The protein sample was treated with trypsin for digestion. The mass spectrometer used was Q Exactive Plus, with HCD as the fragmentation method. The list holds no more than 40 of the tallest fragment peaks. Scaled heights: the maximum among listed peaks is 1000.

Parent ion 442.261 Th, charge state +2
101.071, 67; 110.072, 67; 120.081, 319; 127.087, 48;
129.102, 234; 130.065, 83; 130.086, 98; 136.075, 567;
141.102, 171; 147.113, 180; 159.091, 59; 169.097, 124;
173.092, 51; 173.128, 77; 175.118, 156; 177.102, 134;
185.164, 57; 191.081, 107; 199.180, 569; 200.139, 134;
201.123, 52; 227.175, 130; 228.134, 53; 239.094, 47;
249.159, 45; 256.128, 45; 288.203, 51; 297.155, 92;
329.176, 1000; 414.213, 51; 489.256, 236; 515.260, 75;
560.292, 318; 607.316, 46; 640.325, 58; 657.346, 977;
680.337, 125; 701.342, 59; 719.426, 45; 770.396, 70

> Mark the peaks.
immonium Q: 101.07
PA-CO internal: 141.10
immonium W: 159.09
PA internal: 169.10
y1: 175.12
a2: 199.18
b2: 227.18
PAQ internal: 297.16
y5^2+: 329.18
y3: 489.26
y4: 560.29
y5-NH3: 640.33
y5: 657.35

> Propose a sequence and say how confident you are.
  LLPAQWR [probable]